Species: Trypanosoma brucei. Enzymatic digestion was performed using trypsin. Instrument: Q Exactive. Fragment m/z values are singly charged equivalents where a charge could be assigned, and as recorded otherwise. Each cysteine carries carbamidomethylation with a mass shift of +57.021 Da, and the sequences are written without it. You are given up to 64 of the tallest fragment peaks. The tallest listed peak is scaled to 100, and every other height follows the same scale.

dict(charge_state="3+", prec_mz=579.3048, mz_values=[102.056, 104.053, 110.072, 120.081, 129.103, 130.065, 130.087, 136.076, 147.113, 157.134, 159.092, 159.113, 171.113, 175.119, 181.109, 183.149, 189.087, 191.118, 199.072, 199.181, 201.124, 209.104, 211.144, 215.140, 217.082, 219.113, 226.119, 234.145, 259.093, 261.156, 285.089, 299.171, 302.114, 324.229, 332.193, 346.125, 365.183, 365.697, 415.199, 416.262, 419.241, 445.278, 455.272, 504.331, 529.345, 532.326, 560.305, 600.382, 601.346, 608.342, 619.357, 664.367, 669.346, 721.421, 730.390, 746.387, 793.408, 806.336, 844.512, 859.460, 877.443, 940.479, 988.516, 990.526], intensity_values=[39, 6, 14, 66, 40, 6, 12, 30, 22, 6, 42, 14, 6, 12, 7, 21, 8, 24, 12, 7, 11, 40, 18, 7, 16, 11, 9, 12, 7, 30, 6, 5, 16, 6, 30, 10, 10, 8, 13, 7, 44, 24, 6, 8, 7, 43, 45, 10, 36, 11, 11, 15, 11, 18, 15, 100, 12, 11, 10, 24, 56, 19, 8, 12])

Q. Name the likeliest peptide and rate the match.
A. HAPLISEELWDIANK
Match probability: 99%

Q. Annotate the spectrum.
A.
- immonium E, 102.056
- immonium H, 110.072
- y1-H2O, 129.103
- y1-NH3, 130.087
- y1, 147.113
- immonium W, 159.092
- a2, 181.109
- int. PL-CO, 183.149
- int. SE-CO, 189.087
- int. SE-H2O, 199.072
- int. IS, 201.124
- b2, 209.104
- int. PL, 211.144
- int. SE, 217.082
- int. EE, 259.093
- y2, 261.156
- int. IAN, 299.171
- int. WD, 302.114
- int. PLI, 324.229
- y3, 332.193
- int. SEE, 346.125
- y6-NH3^2+, 365.183
- b7-H2O^2+, 365.697
- int. LWD, 415.199
- b4, 419.241
- y4, 445.278
- a5, 504.331
- b5, 532.326
- y5, 560.305
- b6-H2O, 601.346
- b6, 619.357
- int. PLISEE, 669.346
- b7-H2O, 730.390
- y6, 746.387
- y7, 859.460
- b8, 877.443
- y8, 988.516
- b9, 990.526

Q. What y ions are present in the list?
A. y1, y2, y3, y4, y5, y6, y7 and y8.

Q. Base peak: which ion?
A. You are looking at y6 at m/z 746.387, which corresponds to the last 6 residues (WDIANK), charge 1+.